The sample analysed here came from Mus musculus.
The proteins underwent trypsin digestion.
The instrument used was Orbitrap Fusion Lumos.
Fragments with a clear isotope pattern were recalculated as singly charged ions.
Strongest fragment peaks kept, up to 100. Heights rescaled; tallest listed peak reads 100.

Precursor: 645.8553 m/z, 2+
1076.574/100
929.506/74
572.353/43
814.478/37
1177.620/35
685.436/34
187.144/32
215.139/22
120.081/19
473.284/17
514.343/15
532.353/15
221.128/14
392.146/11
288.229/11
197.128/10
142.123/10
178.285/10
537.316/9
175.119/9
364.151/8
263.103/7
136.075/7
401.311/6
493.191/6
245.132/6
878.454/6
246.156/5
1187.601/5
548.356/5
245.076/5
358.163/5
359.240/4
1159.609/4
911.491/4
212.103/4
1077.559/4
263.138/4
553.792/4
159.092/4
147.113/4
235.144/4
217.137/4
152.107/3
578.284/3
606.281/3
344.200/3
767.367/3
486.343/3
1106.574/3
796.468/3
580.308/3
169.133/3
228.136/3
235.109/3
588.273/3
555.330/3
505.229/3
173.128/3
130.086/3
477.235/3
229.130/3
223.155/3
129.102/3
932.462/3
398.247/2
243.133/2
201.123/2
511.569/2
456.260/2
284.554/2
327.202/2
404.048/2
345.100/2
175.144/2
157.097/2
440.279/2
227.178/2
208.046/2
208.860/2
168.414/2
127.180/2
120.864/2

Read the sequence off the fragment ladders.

The precursor sits at m/z 645.8553 with charge 2+, so the neutral mass is 1289.696 Da.

The y series goes from the C-terminus, and its starting value is water plus a proton (19.018):
y1 175.119: +156.101 = R
y2 246.156: +71.037 = A
y3 359.240: +113.084 = L/I
y4 473.284: +114.044 = N
y5 572.353: +99.069 = V
y6 685.436: +113.083 = L/I
y7 814.478: +129.042 = E
y8 929.506: +115.028 = D
y9 1076.574: +147.068 = F
y10 1177.620: +101.046 = T
Gap between the last y ion and the whole peptide (MH+): 113.08 = L/I

b series, N-terminal end first, starting from the mass of a proton (1.007):
b2 215.139: +214.132 = possibly L/I + T
b4 477.235: +262.096 = possibly D + F, or M + M
b5 606.281: +129.046 = E
b(n) 932.462: +326.181 = a stretch that the mass alone does not identify
Going from the last b ion to the whole peptide (MH+ minus water): 340.23 = a stretch that the mass alone does not identify

Matched to ITFDEIVNIAR, 1289.698 Da calc. The steps do not tell L from I, so the letters chosen there are not shown by the ladders.

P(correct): 0.99
Peak annotations: {"y1": 175.12, "y2": 246.16, "y3": 359.24, "y4": 473.28, "y5": 572.35, "y6": 685.44, "y7": 814.48, "y8": 929.51, "y9": 1076.57, "y10": 1177.62, "b2": 215.14, "b4": 477.24, "b5": 606.28, "b8": 932.46, "y2-NH3": 229.13, "y4-NH3": 456.26, "y5-NH3": 555.33, "y7-H2O": 796.47, "y8-H2O": 911.49, "y10-H2O": 1159.61, "y10-H2O 2+": 580.31, "b2-H2O": 197.13, "b3-H2O": 344.20, "b5-H2O": 588.27, "a2": 187.14, "a5": 578.28, "internal NI": 228.14, "internal FD-CO": 235.11, "internal EI": 243.13, "internal DE": 245.08, "internal FD": 263.10, "internal IVN": 327.20, "internal DEI": 358.16, "internal TFD": 364.15, "internal FDE": 392.15, "internal TFDE": 493.19, "internal FDEI": 505.23, "Imm-F": 120.08}